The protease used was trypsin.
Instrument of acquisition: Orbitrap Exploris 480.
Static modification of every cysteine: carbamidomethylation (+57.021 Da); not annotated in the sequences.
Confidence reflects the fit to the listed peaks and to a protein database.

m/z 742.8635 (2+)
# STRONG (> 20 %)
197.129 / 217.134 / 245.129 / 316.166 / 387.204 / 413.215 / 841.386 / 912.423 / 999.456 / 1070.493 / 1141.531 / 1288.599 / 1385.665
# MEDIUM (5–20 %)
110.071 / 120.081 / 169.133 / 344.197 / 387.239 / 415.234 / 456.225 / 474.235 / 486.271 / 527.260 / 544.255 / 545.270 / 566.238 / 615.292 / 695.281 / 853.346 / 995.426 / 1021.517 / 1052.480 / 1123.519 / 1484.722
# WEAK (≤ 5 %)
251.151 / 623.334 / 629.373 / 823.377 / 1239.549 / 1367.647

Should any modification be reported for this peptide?
No, nothing to report.

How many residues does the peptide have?
14 amino acid residues.

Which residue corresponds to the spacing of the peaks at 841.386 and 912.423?
The interval measures 71.037 and matches alanine (A), residue mass 71.037.

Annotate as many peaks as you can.
m/z 413.215: y3
m/z 544.255: y4
m/z 615.292: y5
m/z 841.386: y7
m/z 912.423: y8
m/z 999.456: y9
m/z 1070.493: y10
m/z 1141.531: y11
m/z 1288.599: y12
m/z 197.129: b2
m/z 344.197: b3
m/z 415.234: b4
m/z 486.271: b5
m/z 823.377: y7-H2O
m/z 1052.480: y10-H2O
m/z 1123.519: y11-H2O
m/z 1367.647: y13-H2O
m/z 169.133: a2
m/z 387.239: a4
m/z 1484.722: precursor
m/z 217.134: int PF-CO
m/z 245.129: int PF
m/z 316.166: int PFA
m/z 387.204: int PFAA
m/z 474.235: int PFAAS
m/z 545.270: int PFAASA
m/z 566.238: int PEAMH
m/z 695.281: int PEAMHE
m/z 110.071: H immonium
m/z 120.081: F immonium

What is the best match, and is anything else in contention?
VPFAASAPEAMHEK
ID confidence: near certain

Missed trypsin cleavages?
No missed cleavages.

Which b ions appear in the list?
b2, b3, b4 and b5.

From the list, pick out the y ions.
y3, y4, y5, y7, y8, y9, y10, y11 and y12.

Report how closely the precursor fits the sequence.
Taking 742.8638 as the calculated m/z, the error equals -0.3 ppm.